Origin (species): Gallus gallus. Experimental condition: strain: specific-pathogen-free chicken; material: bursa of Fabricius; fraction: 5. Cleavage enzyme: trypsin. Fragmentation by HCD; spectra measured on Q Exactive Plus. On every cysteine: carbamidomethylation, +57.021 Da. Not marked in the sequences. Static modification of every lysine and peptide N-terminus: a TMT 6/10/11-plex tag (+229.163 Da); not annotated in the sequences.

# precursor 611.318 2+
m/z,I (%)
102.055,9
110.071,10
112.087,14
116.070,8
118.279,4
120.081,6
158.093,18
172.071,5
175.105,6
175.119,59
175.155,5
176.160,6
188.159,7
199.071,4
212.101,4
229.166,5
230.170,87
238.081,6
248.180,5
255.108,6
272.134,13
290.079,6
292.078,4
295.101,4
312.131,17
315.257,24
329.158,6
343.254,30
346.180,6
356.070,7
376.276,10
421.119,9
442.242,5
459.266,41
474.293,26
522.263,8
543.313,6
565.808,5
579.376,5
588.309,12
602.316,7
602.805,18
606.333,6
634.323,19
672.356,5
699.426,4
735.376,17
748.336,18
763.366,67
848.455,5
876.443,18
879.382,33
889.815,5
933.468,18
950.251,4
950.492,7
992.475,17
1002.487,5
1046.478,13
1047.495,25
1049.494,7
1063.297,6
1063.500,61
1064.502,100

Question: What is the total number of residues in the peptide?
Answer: Residues: 8.

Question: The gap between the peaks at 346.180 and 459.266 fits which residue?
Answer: Observed difference: 113.086. Matching residue: leucine or isoleucine (L/I). Residue mass: 113.084.

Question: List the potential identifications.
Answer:
1. LMCELGNR (0.99)

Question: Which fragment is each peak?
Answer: 175.119: y1, 346.180: y3, 459.266: y4, 588.309: y5, 748.336: y6, 879.382: y7, 343.254: b1, 474.293: b2, 634.323: b3, 763.366: b4, 876.443: b5, 933.468: b6, 158.093: y1-17, 272.134: y2-17, 329.158: y3-17, 442.242: y4-17, 315.257: a1, 606.333: a3, 848.455: a5, 602.316: precursor-18^2, 602.805: precursor-17^2, 172.071: internal-GN, 290.079: internal-CE, 292.078: internal-MC, 421.119: internal-MCE, 102.055: E immonium, 112.087: R-17 immonium, 230.170: intact tag

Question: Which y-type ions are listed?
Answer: y1, y3, y4, y5, y6 and y7.

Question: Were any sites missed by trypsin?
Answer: No site was missed.

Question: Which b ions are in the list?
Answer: b1, b2, b3, b4, b5 and b6.

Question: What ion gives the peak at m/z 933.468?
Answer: m/z 933.468: b6, the first 6 residues (LMCELG), charge 1+.